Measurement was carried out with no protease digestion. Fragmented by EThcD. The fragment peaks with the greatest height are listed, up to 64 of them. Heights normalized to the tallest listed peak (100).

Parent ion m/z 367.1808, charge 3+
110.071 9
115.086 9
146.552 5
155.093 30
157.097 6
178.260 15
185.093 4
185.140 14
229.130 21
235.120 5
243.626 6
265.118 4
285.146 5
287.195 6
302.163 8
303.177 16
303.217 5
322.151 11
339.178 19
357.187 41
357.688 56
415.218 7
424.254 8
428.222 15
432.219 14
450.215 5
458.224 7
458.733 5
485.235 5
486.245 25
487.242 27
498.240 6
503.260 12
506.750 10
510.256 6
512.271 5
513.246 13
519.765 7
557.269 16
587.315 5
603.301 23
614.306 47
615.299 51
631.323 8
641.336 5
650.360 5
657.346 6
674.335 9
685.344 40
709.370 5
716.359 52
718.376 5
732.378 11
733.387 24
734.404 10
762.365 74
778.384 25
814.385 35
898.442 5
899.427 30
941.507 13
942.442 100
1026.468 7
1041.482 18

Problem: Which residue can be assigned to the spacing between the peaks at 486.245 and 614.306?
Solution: It works out to 128.061, which fits glutamine (Q) (residue mass 128.059).

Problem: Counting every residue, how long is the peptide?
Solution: Its length is 9 residues.

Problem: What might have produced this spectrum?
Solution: SPHFQAEQR (prob. 99%)

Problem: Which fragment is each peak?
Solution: 110.071 -> imm H | 157.097 -> a2 | 185.093 -> b2 | 235.120 -> internal PH | 243.626 -> c4²⁺ | 303.177 -> y2 | 322.151 -> b3 | 339.178 -> c3 | 432.219 -> y3 | 450.215 -> z7²⁺ | 458.224 -> y7²⁺ | 485.235 -> c4-H | 486.245 -> c4 | 487.242 -> z4 | 498.240 -> y8-NH3²⁺ | 503.260 -> y4 | 506.750 -> y8²⁺ | 614.306 -> c5 | 615.299 -> z5 | 631.323 -> y5 | 685.344 -> c6 | 762.365 -> z6 | 778.384 -> y6 | 814.385 -> c7 | 899.427 -> z7 | 942.442 -> c8